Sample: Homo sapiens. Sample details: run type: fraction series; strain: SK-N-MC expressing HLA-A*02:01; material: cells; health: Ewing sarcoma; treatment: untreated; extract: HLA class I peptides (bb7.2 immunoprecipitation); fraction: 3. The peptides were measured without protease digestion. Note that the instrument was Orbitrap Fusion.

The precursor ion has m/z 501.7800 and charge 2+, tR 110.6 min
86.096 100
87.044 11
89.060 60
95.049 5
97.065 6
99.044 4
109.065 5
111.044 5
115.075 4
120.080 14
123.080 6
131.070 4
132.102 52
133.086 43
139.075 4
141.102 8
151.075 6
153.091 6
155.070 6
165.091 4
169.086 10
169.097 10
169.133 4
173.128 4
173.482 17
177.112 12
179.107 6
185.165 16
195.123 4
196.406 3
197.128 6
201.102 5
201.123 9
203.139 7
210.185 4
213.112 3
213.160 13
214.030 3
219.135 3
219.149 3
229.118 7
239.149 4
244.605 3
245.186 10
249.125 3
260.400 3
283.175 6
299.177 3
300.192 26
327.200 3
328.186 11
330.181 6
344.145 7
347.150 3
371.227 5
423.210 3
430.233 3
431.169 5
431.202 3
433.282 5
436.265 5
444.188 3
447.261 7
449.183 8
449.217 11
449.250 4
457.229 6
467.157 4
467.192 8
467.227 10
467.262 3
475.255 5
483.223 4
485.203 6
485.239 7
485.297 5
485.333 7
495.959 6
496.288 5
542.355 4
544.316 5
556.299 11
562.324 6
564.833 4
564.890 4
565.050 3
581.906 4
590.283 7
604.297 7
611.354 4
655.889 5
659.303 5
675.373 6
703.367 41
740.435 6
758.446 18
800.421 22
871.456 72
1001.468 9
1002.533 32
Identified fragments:
m/z 132.102: y1 +L
m/z 203.139: y2 +A
m/z 300.192: y3 +P
m/z 447.261: y4 +F
m/z 675.373: y6 +LD
m/z 213.160: b2 +VL
m/z 328.186: b3 +D
m/z 556.299: b5 +LD
m/z 703.367: b6 +F
m/z 800.421: b7 +P
m/z 871.456: b8 +A
m/z 185.165: a2
m/z 344.145: internal DLD
m/z 457.229: internal LDLD
m/z 86.096: immonium L/I
m/z 120.080: immonium F
Top candidate: VLDLDFPAL - near certain
Mods: none
Intensity explained: 41%
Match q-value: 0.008
From protein: Rho-associated protein kinase 2 (ROCK2, O75116)
Neutral mass: 1001.545 Da